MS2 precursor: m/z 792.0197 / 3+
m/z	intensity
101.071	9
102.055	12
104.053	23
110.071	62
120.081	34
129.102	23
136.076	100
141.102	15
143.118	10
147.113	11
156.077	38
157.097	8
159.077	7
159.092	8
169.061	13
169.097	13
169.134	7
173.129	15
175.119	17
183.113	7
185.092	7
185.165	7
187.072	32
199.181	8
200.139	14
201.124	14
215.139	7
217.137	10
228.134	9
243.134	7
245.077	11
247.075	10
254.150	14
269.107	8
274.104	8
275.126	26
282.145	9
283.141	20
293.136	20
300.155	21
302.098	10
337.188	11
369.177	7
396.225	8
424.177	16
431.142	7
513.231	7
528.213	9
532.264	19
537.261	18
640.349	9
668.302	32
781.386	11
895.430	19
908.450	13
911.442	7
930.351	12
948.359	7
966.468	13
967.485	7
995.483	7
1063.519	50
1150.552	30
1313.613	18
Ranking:
1. EGIMDEGESLYSPANIMLMHH	0.99
PTMs: none | Chemical formula: C101H156N26O34S3 | Monoisotopic mass: 2373.0439 Da | Mass error: -2.8 ppm | Bonds covered: 14 of 20 | Neutral mass: 2373.037 Da | Order not fixed by the main ion series: E1-G2, M4-S9
Ion assignments: imm(Y) at 136.076, imm(H) at 110.071, y9 at 1063.519, y1 at 156.077, y5 at 668.302, b2 at 187.072, y10 at 1150.552, y2-18 at 275.126, imm(M) at 104.053, b3 at 300.155, y2 at 293.136, internal PAN at 283.141, y7 at 895.430, y9^2+ at 532.264, y4 at 537.261, y11 at 1313.613, y3 at 424.177, internal PA-28 at 141.102, internal SL-28 at 173.129, internal SL at 201.124, internal NI-28 at 200.139, b2-18 at 169.061, internal PA at 169.097, y8 at 966.468, b9-18 at 930.351, a1 at 102.055, internal DE at 245.077, y6 at 781.386, internal DEG at 302.098, internal MD at 247.075, internal PANIML at 640.349, internal NI at 228.134, b5-18 at 528.213, b3-18 at 282.145, internal SP-28 at 157.097, internal MH at 269.107, internal PANI at 396.225, internal GES at 274.104, internal SP at 185.092, a2 at 159.077, b9 at 948.359, internal MLMH at 513.231, internal DEGE at 431.142, internal SL-18 at 183.113

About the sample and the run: Digested with trypsin. Peptides were fragmented with HCD.